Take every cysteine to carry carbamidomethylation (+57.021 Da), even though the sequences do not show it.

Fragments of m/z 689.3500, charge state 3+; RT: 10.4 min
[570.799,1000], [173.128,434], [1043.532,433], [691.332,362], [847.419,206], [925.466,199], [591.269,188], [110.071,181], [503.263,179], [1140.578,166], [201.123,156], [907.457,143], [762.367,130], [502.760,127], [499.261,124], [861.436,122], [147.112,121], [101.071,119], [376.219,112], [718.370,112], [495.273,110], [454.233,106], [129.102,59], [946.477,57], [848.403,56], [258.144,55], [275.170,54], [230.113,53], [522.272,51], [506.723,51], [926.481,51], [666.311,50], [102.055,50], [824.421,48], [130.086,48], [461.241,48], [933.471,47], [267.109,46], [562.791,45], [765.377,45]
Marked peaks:
- 147.11: y1
- 275.17: y2
- 376.22: y3
- 718.37: y6
- 847.42: y7
- 946.48: y8
- 1043.53: y9
- 522.27: y9^2
- 1140.58: y10
- 570.80: y10^2
- 201.12: b2
- 824.42: b7
- 925.47: b8
- 129.10: y1-H2O
- 130.09: y1-NH3
- 258.14: y2-NH3
- 907.46: b8-H2O
- 454.23: b8-H2O^2
- 502.76: b9-H2O^2
- 503.26: b9-NH3^2
- 173.13: a2
- 230.11: internal TQ
- 267.11: internal EH
- 666.31: internal PPVEEN
- 101.07: imm. Q
- 102.06: imm. E
- 110.07: imm. H
Best match: SLEHKTQTPPVEENVTQK picked at isotope +1 [90%]
Modified residues: none | Theoretical neutral mass: 2064.0487 Da | Bond coverage: 10 of 17 | Source protein: tRNA N(3)-cytidine methyltransferase METTL2B (METTL2B, Q6P1Q9) | Residues: 147-164 | Species: Homo sapiens | Neutral mass: 2065.028 Da (M+1 peak) | Order not shown by the fragments: S1-L2, E3-Q7, E13-V15

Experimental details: Material from Homo sapiens was analysed. The proteins underwent trypsin digestion. Fragmented using HCD.